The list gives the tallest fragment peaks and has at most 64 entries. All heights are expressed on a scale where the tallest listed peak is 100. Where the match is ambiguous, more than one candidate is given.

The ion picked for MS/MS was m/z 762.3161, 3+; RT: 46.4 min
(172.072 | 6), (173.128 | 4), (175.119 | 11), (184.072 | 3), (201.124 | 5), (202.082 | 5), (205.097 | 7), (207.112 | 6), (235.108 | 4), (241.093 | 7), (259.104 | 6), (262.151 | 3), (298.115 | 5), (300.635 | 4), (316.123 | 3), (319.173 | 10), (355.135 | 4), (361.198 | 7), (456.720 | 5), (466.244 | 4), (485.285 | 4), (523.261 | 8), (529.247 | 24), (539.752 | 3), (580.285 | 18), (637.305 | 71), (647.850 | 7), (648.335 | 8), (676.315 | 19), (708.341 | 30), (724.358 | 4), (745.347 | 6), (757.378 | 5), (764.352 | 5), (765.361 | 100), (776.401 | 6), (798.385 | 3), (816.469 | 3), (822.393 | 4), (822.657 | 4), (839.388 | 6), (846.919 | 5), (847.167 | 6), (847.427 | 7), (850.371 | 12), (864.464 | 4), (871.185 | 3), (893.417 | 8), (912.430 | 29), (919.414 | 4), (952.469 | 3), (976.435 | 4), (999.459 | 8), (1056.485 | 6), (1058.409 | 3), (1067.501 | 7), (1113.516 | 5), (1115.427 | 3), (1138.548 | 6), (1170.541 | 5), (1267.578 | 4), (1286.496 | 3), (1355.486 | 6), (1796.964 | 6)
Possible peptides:
* SGGGGGRFSSC[Trioxidation]GGGGGSFGAGGGFGSR	85%
* anything else	15%
PTMs: trioxidation on C11
Elemental formula: C90H133N33O36S
Monoisotopic mass: 2283.9312 Da
Precursor error: -2.1 ppm
Intensity explained: 75%
Backbone bonds with an ion: 20 of 26
Organism: Homo sapiens
Matched peaks: y1 at 175.119, y2 at 262.151, y3 at 319.173, y4 at 466.244, y5 at 523.261, y6 at 580.285, y7 at 637.305, y8 at 708.341, y9 at 765.361, y10 at 912.430, y10++ at 456.720, y11 at 999.459, y12 at 1056.485, y13 at 1113.516, y14 at 1170.541, b3 at 202.082, b4 at 259.104, b5 at 316.123, b7 at 529.247, b8 at 676.315, b10 at 850.371, b13 at 1115.427, b16 at 1286.496, b3-H2O at 184.072, b4-H2O at 241.093, b5-H2O at 298.115, b6-H2O at 355.135, b9-H2O at 745.347, b17-H2O at 1355.486, int(GGG) at 172.072, int(FG) at 205.097, int(FS-CO) at 207.112, int(FS) at 235.108, int(GRF) at 361.198

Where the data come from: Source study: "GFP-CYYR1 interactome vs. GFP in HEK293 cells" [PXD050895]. Sampled organism(s): Homo sapiens. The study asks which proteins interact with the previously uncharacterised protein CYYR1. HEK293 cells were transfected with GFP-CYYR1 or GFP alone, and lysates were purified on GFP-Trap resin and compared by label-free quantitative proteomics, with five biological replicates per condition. Proteins were subjected to digestion with trypsin. Instrument: Q Exactive HF-X (fragmentation by HCD).